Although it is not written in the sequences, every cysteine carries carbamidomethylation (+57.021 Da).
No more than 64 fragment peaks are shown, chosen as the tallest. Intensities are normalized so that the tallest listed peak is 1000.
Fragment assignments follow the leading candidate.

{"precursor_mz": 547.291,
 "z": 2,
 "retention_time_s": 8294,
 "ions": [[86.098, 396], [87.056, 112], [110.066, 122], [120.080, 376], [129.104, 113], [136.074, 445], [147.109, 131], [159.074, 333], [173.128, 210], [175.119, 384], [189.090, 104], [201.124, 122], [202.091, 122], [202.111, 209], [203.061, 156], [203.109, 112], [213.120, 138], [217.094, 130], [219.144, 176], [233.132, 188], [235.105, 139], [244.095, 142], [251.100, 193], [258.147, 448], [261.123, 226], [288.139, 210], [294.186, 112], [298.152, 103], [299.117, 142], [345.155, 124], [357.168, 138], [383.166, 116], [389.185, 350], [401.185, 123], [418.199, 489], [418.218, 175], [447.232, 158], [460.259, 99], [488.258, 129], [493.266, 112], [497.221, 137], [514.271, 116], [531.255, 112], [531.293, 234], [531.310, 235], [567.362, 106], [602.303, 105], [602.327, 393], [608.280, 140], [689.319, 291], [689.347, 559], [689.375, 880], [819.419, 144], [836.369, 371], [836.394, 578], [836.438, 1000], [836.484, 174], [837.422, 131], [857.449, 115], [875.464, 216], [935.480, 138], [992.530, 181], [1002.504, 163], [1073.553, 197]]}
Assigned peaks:
ion	m/z
y1	175.12
y4	418.20
y5	531.29
y6	602.33
y7	689.35
y8	836.44
y9	935.48
y10	992.53
b2	159.07
b3	258.15
y4-17	401.19
y5-17	514.27
y8-17	819.42
y10-17^2+	488.26
int(GGE)	244.10
imm. L/I	86.10
imm. F	120.08
Peptide matches:
1) TGVFSALGGER (confident, 99%)
Modifications: none
Elemental formula: C47H76N14O16
Calculated mass: 1092.5564 Da
Explained intensity: 38%
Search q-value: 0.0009
Protein: Sister chromatid cohesion protein PDS5 homolog B-A-like isoform X1 (XB22065621.L, A0A8J0VN95)
Taxon: Xenopus laevis
Residues the ladder does not order: G8-E10

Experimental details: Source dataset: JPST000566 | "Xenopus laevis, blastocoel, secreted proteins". Sample: Xenopus laevis. Proteome analysis of blastocoel fluid from Xenopus laevis embryos to identify secreted proteins, using sensitive nanoLC-MS/MS with miniaturized spray columns. Enzyme: trypsin.